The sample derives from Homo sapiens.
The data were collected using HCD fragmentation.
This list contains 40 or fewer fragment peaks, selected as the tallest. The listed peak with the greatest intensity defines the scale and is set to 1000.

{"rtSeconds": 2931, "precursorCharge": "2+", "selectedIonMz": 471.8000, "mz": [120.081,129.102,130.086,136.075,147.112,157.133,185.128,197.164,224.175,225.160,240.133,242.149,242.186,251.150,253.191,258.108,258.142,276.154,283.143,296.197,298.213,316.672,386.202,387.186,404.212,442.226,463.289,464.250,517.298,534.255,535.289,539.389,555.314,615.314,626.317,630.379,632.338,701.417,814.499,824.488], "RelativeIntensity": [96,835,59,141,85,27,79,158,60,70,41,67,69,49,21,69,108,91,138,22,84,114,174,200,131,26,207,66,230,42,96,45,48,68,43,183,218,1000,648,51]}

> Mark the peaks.
147.112 y1 | 276.154 y2 | 404.212 y3 | 517.298 y4 | 630.379 y5 | 701.417 y6 | 814.499 y7 | 242.186 b2 | 539.389 b5 | 129.102 y1-H2O | 130.086 y1-NH3 | 258.142 y2-H2O | 386.202 y3-H2O | 387.186 y3-NH3 | 224.175 b2-H2O | 225.160 b2-NH3 | 296.197 b3-NH3 | 463.289 precursor-NH3 2+ | 157.133 int(LA-CO) | 185.128 int(LA) | 242.149 int(IQ) | 258.108 int(QE) | 298.213 int(LAL)

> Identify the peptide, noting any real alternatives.
1. KLALIQEK - 0.99